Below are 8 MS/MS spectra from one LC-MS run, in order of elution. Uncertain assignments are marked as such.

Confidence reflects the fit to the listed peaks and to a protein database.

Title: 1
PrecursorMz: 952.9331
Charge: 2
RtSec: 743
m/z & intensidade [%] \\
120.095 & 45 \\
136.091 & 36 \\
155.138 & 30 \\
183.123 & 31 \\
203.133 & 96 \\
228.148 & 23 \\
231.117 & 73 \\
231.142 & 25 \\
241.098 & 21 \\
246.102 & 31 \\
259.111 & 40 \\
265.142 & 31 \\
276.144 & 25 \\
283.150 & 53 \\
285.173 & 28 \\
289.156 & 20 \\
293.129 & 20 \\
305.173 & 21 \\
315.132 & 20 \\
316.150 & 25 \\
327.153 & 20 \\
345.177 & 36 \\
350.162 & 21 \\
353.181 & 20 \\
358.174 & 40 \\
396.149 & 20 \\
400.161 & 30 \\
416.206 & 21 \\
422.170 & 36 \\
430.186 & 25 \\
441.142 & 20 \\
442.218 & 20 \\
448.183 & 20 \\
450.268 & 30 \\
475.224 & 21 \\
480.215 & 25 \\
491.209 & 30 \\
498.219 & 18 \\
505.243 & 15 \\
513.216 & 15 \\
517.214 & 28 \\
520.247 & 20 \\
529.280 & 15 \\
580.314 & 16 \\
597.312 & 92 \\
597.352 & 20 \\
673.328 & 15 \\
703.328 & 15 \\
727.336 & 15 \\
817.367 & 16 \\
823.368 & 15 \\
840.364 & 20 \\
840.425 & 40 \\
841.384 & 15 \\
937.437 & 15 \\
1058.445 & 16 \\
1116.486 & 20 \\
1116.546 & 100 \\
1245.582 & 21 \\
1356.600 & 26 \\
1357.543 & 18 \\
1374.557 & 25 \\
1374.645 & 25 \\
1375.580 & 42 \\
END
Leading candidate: VMNSVEEYLNEFGAFR (prob. 90%)
Fragment matches: y5 597.312; y7 840.425; y9 1116.546; y10 1245.582; y11 1374.645; b2 231.117; y2-NH3 305.173; y7-NH3 823.368; y11-H2O 1356.600; b3-H2O 327.153; internal SVE 316.150; internal NEFG 448.183; internal EYLN 520.247

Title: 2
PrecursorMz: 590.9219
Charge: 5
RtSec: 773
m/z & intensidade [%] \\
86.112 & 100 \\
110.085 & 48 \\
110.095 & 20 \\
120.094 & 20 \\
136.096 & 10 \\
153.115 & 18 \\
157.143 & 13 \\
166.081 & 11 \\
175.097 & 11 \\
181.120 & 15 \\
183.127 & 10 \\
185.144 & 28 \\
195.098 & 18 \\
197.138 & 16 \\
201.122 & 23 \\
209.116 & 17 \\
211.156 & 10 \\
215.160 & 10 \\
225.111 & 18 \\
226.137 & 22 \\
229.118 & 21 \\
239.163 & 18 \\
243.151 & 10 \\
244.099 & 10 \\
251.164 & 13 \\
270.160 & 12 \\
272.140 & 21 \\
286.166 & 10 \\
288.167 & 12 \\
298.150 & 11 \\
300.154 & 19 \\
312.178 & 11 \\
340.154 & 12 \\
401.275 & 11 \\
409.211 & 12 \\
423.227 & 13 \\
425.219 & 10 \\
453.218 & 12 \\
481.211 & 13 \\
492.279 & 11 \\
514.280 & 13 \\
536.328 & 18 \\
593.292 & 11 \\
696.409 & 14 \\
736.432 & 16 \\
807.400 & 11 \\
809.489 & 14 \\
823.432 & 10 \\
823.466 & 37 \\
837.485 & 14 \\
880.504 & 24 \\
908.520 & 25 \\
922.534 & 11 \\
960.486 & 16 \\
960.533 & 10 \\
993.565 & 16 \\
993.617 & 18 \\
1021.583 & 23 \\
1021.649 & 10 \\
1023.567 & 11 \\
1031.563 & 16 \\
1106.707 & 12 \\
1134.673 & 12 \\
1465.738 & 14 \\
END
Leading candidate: ALEEVRPILIESDLLPMAHSSILFTR (prob. 90%)
Fragment matches: y3 423.227; y4 536.328; y6 736.432; y7 823.466; y8 960.533; y9 1031.563; b8 908.520; b9 1021.583; b10 1134.673; b13 1465.738; b4-H2O 425.219; b15-H2O++ 837.485; a3 286.166; a9 993.617

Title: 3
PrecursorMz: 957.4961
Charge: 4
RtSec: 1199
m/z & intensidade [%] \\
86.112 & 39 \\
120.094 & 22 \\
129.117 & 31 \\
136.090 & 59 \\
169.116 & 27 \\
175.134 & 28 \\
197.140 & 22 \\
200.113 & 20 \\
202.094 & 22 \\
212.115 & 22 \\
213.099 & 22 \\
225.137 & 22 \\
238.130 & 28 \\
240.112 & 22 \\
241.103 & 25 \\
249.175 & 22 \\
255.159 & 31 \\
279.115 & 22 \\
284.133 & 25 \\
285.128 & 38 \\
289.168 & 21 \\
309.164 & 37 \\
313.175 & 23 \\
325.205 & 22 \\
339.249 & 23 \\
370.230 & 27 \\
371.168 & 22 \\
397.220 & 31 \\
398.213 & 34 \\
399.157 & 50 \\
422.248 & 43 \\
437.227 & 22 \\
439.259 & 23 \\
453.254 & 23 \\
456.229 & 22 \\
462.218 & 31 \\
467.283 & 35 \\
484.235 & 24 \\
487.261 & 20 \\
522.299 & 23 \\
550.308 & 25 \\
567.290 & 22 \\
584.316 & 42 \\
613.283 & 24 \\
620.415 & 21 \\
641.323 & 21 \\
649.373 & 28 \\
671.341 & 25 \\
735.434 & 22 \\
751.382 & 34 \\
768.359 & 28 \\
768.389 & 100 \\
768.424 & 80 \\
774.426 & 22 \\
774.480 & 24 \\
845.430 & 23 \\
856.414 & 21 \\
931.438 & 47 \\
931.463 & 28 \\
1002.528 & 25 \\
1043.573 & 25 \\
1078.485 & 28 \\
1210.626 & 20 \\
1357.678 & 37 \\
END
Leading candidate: SNTLYAQLQPLKPALDPPNIQVYLAFYPSPSQPR (prob. 60%)
Fragment matches: y4 487.261; y5 584.316; y6 671.341; y7 768.389; y8 931.463; y5-NH3 567.290; y7-NH3 751.382; b4-H2O 398.213

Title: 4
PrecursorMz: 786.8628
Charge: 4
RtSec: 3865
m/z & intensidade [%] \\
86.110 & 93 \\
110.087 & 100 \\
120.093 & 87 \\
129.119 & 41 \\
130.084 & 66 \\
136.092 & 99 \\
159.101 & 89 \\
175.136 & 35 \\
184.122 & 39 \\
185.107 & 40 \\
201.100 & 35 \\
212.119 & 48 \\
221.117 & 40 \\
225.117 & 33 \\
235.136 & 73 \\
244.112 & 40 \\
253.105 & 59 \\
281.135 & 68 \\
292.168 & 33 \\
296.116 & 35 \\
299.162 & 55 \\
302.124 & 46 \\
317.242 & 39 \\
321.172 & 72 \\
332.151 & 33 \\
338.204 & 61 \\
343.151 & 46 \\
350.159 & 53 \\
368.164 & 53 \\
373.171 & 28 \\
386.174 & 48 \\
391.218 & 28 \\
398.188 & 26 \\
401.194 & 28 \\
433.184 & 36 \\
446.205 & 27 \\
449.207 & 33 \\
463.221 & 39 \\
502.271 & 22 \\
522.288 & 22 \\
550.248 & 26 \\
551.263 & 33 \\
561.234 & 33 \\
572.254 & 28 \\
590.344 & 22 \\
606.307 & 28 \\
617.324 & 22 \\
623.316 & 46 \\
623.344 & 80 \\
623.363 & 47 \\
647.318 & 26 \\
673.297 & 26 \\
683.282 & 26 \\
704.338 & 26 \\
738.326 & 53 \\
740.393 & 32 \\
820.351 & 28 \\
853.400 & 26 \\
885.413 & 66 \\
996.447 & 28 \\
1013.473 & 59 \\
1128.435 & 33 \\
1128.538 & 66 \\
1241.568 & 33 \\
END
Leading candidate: SPNSFGFVSPHDIGQM[Oxidation]WIDQFDWVYR (prob. 60%)
Fragment matches: y4 623.316; y5 738.326; y6 885.413; y7 1013.473; y8 1128.538; y9 1241.568; b4 386.174; y4-NH3 606.307; y7-NH3 996.447; b3-H2O 281.135; b4-H2O 368.164; b6-H2O 572.254

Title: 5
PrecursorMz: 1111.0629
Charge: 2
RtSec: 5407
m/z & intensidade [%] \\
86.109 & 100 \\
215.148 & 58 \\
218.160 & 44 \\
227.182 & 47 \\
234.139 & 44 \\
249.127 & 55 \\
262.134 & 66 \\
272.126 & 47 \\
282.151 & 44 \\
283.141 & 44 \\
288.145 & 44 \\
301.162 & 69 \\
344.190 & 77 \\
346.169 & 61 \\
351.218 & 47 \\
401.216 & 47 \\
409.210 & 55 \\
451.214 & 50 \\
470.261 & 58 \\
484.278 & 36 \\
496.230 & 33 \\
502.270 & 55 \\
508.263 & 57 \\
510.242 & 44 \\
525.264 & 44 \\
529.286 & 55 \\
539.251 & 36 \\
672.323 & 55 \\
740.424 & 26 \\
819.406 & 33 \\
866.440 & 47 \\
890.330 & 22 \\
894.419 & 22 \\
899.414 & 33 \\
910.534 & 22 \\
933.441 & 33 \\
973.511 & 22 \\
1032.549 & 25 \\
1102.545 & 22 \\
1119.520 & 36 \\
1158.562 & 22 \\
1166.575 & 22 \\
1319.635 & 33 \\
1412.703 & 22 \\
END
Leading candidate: LTFNALLESLSVNFFQSYK (prob. 90%)
Fragment matches: y4 525.264; y5 672.323; y6 819.406; y7 933.441; y8 1032.549; y9 1119.520; y11 1319.635; b3-H2O 344.190; b5-H2O 529.286; precursor-NH3++ 1102.545

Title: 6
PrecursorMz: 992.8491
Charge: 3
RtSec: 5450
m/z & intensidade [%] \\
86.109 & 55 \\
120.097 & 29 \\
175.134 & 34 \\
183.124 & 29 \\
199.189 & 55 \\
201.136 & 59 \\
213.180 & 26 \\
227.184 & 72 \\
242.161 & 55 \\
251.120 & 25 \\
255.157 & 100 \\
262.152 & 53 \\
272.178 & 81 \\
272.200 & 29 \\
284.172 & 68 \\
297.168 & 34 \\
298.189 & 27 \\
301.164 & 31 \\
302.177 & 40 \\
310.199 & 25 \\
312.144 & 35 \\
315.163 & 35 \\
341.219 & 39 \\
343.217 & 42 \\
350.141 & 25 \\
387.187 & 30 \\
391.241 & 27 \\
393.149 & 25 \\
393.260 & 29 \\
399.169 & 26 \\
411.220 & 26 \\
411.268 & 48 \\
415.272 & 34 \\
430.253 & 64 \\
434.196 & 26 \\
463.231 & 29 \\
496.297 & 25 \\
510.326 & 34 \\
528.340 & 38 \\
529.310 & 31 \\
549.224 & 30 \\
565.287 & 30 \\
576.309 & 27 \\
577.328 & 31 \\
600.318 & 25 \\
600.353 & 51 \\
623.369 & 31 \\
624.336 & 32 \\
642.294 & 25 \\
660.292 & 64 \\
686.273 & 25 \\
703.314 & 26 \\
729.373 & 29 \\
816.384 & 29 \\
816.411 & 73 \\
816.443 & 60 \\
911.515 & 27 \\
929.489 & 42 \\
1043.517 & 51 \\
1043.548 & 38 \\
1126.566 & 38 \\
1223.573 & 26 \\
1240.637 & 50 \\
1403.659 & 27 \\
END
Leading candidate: IITTVLQVISNVIDYNM[Oxidation]NISEAVSAPR (prob. 90%)
Fragment matches: y2 272.178; y3 343.217; y4 430.253; y5 529.310; y6 600.353; y7 729.373; y8 816.411; y9 929.489; y10 1043.548; b2 227.184; b5 528.340; y9-H2O 911.515; y12-CH4SO 1240.637; b4-H2O 411.268; b5-H2O 510.326; internal ISN 315.163; internal VLQ 341.219; internal SEAV 387.187

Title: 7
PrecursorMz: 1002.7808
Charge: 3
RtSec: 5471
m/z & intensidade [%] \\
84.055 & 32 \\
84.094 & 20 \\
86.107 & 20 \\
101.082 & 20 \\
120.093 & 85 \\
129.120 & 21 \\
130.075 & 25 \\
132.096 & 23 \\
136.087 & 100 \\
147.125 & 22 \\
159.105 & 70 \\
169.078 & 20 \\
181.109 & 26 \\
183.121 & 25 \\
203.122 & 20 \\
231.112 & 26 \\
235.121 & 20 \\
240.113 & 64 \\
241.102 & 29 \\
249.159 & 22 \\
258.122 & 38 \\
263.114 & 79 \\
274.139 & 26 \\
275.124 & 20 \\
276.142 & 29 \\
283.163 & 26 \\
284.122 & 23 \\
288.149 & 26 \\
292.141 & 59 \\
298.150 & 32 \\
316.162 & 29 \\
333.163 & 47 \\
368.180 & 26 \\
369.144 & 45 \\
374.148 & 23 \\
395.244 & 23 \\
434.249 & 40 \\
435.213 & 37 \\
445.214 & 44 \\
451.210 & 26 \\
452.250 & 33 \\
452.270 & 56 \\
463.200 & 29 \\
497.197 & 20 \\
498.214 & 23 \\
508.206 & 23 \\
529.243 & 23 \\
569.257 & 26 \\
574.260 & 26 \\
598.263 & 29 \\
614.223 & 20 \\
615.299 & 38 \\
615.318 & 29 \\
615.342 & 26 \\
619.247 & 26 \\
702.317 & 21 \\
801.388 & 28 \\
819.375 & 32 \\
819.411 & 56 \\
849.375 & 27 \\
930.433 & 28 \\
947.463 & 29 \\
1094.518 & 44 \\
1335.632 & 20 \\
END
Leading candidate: FDVTEQEQMDWVYQLFQGFYGTFK (prob. 90%)
Fragment matches: y3 395.244; y4 452.250; y5 615.318; y7 819.411; y8 947.463; y9 1094.518; y11 1335.632; b7 849.375; y4-H2O 434.249; y4-NH3 435.213; y7-H2O 801.388; y8-NH3 930.433; b4-H2O 445.214; b5-H2O 574.260; b6-H2O 702.317; internal FQG 333.163

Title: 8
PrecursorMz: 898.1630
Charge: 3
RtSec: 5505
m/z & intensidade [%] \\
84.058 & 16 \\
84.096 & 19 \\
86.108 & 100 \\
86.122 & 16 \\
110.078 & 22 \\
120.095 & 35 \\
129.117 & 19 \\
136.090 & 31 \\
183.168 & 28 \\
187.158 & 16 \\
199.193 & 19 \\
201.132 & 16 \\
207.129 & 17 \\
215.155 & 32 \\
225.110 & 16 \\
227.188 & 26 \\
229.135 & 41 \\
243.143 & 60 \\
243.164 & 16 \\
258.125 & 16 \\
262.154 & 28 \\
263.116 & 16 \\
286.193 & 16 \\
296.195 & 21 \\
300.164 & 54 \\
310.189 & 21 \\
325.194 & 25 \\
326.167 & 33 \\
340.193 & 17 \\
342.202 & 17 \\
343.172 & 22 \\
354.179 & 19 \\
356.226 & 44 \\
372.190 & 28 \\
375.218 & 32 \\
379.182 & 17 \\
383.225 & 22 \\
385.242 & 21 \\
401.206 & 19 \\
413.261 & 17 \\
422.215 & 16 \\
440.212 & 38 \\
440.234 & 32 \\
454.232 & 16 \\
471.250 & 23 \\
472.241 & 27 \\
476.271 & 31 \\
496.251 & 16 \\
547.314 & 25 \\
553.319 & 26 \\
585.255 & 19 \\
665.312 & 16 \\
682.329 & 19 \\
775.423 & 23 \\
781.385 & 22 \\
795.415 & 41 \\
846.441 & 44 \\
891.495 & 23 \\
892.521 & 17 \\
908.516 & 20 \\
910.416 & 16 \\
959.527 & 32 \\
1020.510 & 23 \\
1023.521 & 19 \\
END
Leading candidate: IDPLNDIEIIELELILADIATLDK (prob. 90%)
Fragment matches: y3 375.218; y4 476.271; y5 547.314; y7 775.423; y8 846.441; y9 959.527; b3 326.167; b5 553.319; b7 781.385; b8 910.416; b9 1023.521; y9-H2O++ 471.250; precursor-NH3+++ 892.521

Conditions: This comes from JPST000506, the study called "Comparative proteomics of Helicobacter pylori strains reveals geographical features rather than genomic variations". The sample: organism: Helicobacter pylori. enzyme=trypsin.